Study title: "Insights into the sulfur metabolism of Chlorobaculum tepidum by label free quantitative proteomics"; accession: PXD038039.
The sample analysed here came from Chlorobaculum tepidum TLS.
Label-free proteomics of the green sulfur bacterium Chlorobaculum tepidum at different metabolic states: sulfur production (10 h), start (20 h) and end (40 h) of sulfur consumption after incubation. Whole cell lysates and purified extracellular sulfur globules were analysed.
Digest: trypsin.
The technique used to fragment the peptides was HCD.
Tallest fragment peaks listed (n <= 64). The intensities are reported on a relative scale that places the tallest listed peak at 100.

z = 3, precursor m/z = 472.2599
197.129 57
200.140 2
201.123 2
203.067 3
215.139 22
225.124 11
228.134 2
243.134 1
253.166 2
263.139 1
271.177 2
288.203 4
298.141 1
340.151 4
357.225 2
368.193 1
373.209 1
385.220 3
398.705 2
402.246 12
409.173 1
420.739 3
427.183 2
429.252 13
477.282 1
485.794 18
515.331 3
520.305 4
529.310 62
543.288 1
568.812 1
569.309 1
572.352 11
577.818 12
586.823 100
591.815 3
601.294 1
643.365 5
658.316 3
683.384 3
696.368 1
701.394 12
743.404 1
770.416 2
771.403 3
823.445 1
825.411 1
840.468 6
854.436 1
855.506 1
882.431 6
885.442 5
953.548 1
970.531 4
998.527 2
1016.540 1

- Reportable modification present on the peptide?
  The answer is no.

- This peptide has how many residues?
  12 amino acid residues.

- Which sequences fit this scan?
  EIDSLREGINLR (0.99)

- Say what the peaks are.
  586.82 -> y_10^2 | 529.31 -> y_9^2 | 215.14 -> a_2 | 485.79 -> y_8^2 | 429.25 -> y_7^2 | 701.39 -> y_6 | 402.25 -> y_3 | 577.82 -> y_10-18^2 | 572.35 -> y_5 | 225.12 -> b_2-18 | 840.47 -> y_7-17 | 882.43 -> b_8-18 | 643.37 -> y_11^2 | 520.31 -> y_9-18^2 | 340.15 -> b_3-18 | 288.20 -> y_2 | 385.22 -> y_3-17 | 203.07 -> int(DS) | 420.74 -> y_7-17^2 | 515.33 -> y_4 | 683.38 -> y_6-18 | 271.18 -> y_2-17 | 427.18 -> b_4-18 | 200.14 -> int(IN-28) | 357.23 -> int(SLR) | 201.12 -> int(SL) | 228.13 -> int(IN) | 696.37 -> b_6-18 | 477.28 -> y_8-17^2 | 243.13 -> b_2 | 825.41 -> b_7-18 | 953.55 -> y_8-17